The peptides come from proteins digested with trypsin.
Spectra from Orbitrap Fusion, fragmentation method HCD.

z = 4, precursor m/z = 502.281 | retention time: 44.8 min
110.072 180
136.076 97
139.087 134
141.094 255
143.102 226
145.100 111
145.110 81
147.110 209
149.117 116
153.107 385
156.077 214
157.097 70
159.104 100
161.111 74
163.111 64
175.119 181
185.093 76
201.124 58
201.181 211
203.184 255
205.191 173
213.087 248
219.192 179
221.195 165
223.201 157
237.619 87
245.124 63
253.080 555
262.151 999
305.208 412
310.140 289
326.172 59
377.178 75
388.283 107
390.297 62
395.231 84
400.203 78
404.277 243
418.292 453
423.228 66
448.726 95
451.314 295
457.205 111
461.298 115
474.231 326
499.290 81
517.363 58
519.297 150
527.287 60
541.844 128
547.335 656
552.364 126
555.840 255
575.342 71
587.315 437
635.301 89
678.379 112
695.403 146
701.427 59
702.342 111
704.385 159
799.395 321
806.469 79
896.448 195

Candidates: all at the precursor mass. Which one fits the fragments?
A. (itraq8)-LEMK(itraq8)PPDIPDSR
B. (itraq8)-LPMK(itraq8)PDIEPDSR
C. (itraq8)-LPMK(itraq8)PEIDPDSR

A, peptide (itraq8)-LEMK(itraq8)PPDIPDSR. How many b and y ions does each candidate match? 15 for A, 6 for B and 7 for C.

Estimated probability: 99%
Ion assignments: 175.119 y1; 237.619 y4 2+; 245.124 y2-NH3; 262.151 y2; 310.140 internal PPD; 326.172 internal PDI; 377.178 y3; 390.297 a1; 400.203 y7 2+; 418.292 b1; 448.726 y8 2+; 457.205 y4-NH3; 474.231 y4; 547.335 b2; 555.840 b4 2+; 587.315 y5; 635.301 internal PPDIPD; 678.379 b3; 702.342 y6; 799.395 y7; 806.469 b9-H2O 2+; 896.448 y8